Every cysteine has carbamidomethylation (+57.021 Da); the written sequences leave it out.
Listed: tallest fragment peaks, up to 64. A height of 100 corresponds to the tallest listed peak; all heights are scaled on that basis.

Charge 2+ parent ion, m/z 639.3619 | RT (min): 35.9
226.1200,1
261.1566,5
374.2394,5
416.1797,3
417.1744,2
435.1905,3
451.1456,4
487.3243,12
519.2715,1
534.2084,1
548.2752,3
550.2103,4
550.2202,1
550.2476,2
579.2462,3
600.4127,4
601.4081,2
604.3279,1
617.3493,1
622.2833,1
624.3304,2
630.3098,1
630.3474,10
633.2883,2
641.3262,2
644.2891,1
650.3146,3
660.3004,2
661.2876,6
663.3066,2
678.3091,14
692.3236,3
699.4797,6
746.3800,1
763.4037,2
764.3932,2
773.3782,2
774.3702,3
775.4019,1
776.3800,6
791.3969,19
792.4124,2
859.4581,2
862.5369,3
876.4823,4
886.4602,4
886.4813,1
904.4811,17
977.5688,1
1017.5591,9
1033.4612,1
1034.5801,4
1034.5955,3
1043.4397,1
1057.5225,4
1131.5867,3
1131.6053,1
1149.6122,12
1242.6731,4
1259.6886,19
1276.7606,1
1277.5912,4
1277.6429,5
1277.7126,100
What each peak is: 261.16 y2 +NK, 374.24 y3 +L, 487.32 y4 +L, 600.41 y5 +I, 699.48 y6 +V, 862.54 y7 +Y, 977.57 y8 +D, 1034.60 y9 +G, 1149.61 y10 +D, 416.18 b4, 579.25 b5 +Y, 678.31 b6 +V, 791.40 b7 +I, 904.48 b8 +L, 1017.56 b9 +L, 1131.61 b10 +N, 226.12 b2-H2O, 660.30 b6-H2O, 661.29 b6-NH3, 773.38 b7-H2O, 774.37 b7-NH3, 886.46 b8-H2O, 650.31 a6, 763.40 a7, 876.48 a8, 630.35 parent-H2O++, 1277.71 parent, 435.19 internal GDYV, 451.15 internal DGDY
First choice: KDGDYVILLNK (prob. 99%)
Monoisotopic mass: 1276.7027 Da
Error: +5.1 ppm
Matched intensity: 73%
Backbone bonds with an ion: 10 of 10
Neutral mass: 1276.709 Da
Order not fixed by the main ion series: none

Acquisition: This one is from Chryseobacterium nematophagum. Recorded for this sample: material: culture supernatant (secreted proteins); time: overnight culture; extract: TCA precipitation. Peptides were produced with trypsin as the protease. Mass spectrometer: timsTOF HT.